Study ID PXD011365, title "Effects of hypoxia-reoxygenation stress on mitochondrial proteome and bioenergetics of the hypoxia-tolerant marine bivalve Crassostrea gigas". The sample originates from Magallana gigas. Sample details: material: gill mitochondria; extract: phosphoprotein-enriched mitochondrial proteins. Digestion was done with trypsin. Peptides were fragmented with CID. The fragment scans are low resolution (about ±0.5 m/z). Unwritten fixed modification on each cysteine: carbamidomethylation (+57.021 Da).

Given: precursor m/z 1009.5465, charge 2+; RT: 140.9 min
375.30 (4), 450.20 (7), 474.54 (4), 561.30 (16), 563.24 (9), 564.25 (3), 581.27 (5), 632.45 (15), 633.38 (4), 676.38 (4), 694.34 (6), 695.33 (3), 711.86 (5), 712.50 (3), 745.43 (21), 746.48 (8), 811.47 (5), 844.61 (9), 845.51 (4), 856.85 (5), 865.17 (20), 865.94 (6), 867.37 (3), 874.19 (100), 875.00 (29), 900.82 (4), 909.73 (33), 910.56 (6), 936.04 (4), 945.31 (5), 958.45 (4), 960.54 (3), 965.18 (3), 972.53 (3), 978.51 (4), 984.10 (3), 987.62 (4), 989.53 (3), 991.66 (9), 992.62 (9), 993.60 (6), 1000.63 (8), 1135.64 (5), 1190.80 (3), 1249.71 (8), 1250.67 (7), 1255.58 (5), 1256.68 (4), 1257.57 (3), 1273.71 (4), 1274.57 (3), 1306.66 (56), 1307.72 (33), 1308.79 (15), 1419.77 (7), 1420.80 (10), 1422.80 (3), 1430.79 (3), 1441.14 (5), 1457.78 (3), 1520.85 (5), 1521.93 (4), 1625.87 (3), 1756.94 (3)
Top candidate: LSAPETIGNQYVLASVISR (high)
Modified residues: none
Chemical formula: C89H148N24O29
Calculated mass: 2017.0844 Da
Share of listed intensity explained: 68%
Cleavages seen: 13 of 18
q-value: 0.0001
Neutral mass: 2017.078 Da
Order taken from the database: L1-S2, P4-E5, Q10-Y11, S15-V16, S18-R19
Matched peaks: 874.19 -> y16++ | 1306.66 -> y12 | 909.73 -> y17++ | 1307.72 -> y12 iso1 | 745.43 -> y7 | 865.17 -> y16-H2O++ | 561.30 -> y5 | 632.45 -> y6 | 844.61 -> y8 | 746.48 -> y7 iso1 | 1249.71 -> y11 | 1000.63 -> precursor-H2O++ | 1250.67 -> y11 iso1 | 1419.77 -> y13 | 694.34 -> b7-H2O | 1520.85 -> y14 | 1255.58 -> b12-H2O | 1135.64 -> y10 | 581.27 -> b6-H2O | 1273.71 -> b12 | 845.51 -> y8 iso1 | 633.38 -> y6 iso1 | 375.30 -> y3 | 1521.93 -> y14 iso1 | 1457.78 -> b14 | 712.50 -> b7 | 989.53 -> y9-H2O | 1625.87 -> b16-H2O | 1274.57 -> b12 iso1 | 1756.94 -> b17